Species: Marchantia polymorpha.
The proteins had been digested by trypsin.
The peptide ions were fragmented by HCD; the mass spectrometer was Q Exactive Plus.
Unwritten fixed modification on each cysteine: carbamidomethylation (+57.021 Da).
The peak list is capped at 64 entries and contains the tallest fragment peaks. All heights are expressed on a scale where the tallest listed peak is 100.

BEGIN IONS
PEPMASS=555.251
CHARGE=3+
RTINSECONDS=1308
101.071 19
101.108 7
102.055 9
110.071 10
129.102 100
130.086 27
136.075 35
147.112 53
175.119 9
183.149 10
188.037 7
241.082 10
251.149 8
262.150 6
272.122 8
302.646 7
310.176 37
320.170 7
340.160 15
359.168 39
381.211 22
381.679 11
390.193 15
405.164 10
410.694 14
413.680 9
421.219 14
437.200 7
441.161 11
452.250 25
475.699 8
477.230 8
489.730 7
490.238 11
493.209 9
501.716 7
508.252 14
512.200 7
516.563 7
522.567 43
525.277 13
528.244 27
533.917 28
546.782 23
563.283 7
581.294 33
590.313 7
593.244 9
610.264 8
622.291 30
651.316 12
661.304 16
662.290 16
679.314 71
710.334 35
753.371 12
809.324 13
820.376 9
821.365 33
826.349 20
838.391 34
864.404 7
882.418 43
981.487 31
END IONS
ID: RYTSNGM(ox)QEEAAYK
Est. probability: 99%
Not ruled out: none
Modifications: oxidation on M7
Monoisotopic mass: 1662.7308 Da
Cleavages seen: 12 of 13
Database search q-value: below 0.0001
Order not shown by the fragments: R1-Y2
Peaks accounted for:
101.071,Q immonium
101.108,K immonium
102.055,E immonium
129.102,y1-H2O
130.086,y1-NH3
136.075,Y immonium
147.112,y1
272.122,internal EAA
302.646,b5-H2O++
310.176,y2
320.170,b2
340.160,b6++
381.211,y3
405.164,b7-NH3++
410.694,y7-H2O++
413.680,b7++
421.219,b3
452.250,y4
490.238,b4-H2O
493.209,y8++
508.252,b4
533.917,parent-CH4SO+++
563.283,y5-H2O
581.294,y5
622.291,b5
651.316,a6
661.304,b6-H2O
662.290,b6-NH3
679.314,b6
710.334,y6
809.324,b7-NH3
820.376,y7-H2O
821.365,y7-NH3
826.349,b7
838.391,y7